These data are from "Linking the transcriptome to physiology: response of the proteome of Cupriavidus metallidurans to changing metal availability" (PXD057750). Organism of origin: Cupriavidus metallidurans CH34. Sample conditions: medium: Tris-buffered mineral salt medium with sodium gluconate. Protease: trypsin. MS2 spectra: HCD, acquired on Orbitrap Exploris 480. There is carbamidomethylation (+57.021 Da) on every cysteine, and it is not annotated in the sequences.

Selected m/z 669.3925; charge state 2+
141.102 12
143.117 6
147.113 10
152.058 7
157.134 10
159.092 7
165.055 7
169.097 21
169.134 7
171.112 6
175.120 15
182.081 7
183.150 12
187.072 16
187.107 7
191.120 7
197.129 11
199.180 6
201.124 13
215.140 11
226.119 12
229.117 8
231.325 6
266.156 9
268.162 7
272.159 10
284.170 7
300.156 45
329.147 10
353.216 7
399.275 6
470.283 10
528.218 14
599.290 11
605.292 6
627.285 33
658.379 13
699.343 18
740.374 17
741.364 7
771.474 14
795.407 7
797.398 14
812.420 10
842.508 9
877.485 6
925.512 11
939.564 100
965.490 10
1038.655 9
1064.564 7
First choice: DAIVPALEALGLR 99%
Molecular formula: C60H104N16O18
Theoretical neutral mass: 1336.7715 Da
Precursor error: -0.7 ppm
Taxon: Cupriavidus metallidurans
Stretches of unproven order: D1-A2, L7-L12
Peak identities:
175.120  y1
187.072  b2
272.159  a3
300.156  b3
470.283  y9^2+
771.474  y7
842.508  y8
939.564  y9